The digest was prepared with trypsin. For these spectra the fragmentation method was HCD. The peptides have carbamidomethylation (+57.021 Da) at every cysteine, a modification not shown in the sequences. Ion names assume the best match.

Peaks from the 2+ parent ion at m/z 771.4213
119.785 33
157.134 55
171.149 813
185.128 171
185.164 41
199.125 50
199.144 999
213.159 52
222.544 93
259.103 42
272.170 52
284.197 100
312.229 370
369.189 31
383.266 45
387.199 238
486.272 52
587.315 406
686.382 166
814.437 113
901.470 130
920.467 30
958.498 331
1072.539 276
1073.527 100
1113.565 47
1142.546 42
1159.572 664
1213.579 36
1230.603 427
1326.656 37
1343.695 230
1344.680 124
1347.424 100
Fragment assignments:
157.134	internal-LA-CO
171.149	a2
185.128	internal-LA
185.164	internal-VL-CO
199.144	b2
213.159	internal-VL
259.103	internal-SNG
272.170	y2
284.197	internal-VLA
312.229	b3
369.189	y3-H2O
383.266	b4
387.199	y3
486.272	y4
587.315	y5
686.382	y6
814.437	y7
901.470	y8
958.498	y9
1072.539	y10
1142.546	y11-NH3
1159.572	y11
1213.579	y12-NH3
1230.603	y12
1326.656	y13-NH3
1343.695	y13
Hits:
  VVLASNGSQVTVS[Formyl]PR - 0.90
Molecular formula: C65H112N20O23 | Calculated mass: 1540.8209 Da | Intensity explained: 91% | Bond coverage: 12 of 14 | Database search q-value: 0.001 | Precursor neutral mass: 1540.828 Da | Residues whose order the peaks leave open: P14-R15